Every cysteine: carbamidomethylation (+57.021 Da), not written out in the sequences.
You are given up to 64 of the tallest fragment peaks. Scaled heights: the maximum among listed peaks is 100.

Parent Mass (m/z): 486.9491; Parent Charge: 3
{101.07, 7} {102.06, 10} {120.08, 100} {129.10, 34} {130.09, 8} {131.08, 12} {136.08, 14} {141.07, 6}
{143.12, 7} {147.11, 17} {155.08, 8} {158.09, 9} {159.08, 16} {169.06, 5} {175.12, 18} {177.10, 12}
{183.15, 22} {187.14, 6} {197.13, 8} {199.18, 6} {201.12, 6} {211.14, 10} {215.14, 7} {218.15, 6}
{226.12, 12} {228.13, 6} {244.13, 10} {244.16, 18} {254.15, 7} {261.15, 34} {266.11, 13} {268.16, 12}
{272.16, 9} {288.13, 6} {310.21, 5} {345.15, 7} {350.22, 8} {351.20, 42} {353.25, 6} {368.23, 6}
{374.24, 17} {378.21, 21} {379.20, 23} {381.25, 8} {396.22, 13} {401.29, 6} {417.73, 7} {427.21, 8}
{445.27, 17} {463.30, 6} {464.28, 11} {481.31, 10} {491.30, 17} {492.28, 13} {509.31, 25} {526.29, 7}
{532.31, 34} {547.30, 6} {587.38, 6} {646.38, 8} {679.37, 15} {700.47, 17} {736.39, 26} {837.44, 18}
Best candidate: QGPIILTGFSALNK
Confidence: 99%
PTMs: none | Chemical formula: C67H111N17O19 | Theoretical neutral mass: 1457.8242 Da | Intensity explained: 70% | Protein: Acetyl-coa carboxylase (ACC1, B7G7S4) | Taxon: Phaeodactylum tricornutum
Peak identities: 147.11 is y1+ +K | 261.15 is y2+ +N | 131.08 is y2++ | 374.24 is y3+ +L | 445.27 is y4+ +A | 532.31 is y5+ +S | 679.37 is y6+ +F | 736.39 is y7+ +G | 837.44 is y8+ +T | 396.22 is b4+ | 509.31 is b5+ +I | 129.10 is y1-H2O+ | 130.09 is y1-NH3+ | 244.13 is y2-NH3+ | 169.06 is b2-NH3+ | 266.11 is b3-NH3+ | 378.21 is b4-H2O+ | 379.20 is b4-NH3+ | 491.30 is b5-H2O+ | 492.28 is b5-NH3+ | 101.07 is a1+ | 158.09 is a2+ | 368.23 is a4+ | 481.31 is a5+ | 141.07 is int TG-H2O | 155.08 is int GP | 159.08 is int TG | 183.15 is int PI-CO | 187.14 is int LT-CO | 197.13 is int LT-H2O | 211.14 is int PI | 215.14 is int LT | 228.13 is int LN | 254.15 is int LTG-H2O | 268.16 is int GPI | 272.16 is int LTG | 381.25 is int GPII | 120.08 is F immonium

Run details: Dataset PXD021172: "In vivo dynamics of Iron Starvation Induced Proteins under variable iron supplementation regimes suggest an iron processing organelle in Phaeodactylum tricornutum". The sample under study is from Phaeodactylum tricornutum. The sample: material: cells. Enzyme: trypsin. Instrument | Q Exactive Plus.